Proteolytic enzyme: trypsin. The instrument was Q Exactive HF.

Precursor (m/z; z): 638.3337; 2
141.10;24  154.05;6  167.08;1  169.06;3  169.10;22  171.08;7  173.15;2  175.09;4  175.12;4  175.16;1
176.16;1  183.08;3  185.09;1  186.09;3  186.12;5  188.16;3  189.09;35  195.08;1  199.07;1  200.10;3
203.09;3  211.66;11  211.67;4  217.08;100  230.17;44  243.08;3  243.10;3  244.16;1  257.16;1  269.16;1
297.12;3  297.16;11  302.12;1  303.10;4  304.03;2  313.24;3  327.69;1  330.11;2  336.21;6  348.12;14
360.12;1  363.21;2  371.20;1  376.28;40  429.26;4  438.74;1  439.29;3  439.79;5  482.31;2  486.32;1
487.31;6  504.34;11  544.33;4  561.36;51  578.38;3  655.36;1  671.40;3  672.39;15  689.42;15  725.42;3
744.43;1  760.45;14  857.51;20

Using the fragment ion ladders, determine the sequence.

Precursor record: m/z 638.3337 | charge 2+ | neutral mass 1274.653 Da.

y ladder, read from the C-terminal end, beginning with water plus a proton (19.018):
y1 376.28: +357.26 = K(+229.16)
y2 504.34: +128.06 = Q
y3 561.36: +57.02 = G
y4 689.42: +128.06 = Q
y5 760.45: +71.03 = A
y6 857.51: +97.06 = P
Whole peptide (MH+) minus the last y ion: 418.15 = a stretch of undetermined residues

Start at 1.007 (a proton) and follow the b series from the N-terminus:
b2 217.08: +216.07 = perhaps D + T, or E + S (order unknown)
b3 348.12: +131.04 = M

b 348.12 plus y 857.51 differs from the neutral mass plus two protons by 71.04 = A

Together the steps give {216.07}MAPAQGQK[+229.1629], with each open stretch written as its mass.

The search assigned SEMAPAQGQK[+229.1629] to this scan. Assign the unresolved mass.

Gap 216.07 -> SE (216.075)
The whole peptide comes to 1274.649 Da, against 1274.653 measured.

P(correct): 99%
Peaks accounted for: 376.28 = y1, 504.34 = y2, 561.36 = y3, 689.42 = y4, 760.45 = y5, 857.51 = y6, 429.26 = y6²⁺, 217.08 = b2, 348.12 = b3, 486.32 = y2-H2O, 487.31 = y2-NH3, 544.33 = y3-NH3, 671.40 = y4-H2O, 672.39 = y4-NH3, 199.07 = b2-H2O, 330.11 = b3-H2O, 189.09 = a2, 141.10 = AP-CO internal, 169.10 = AP internal, 175.09 = MA-CO internal, 186.09 = QG internal, 200.10 = AQ internal, 203.09 = MA internal, 297.16 = PAQ internal, 230.17 = tag ion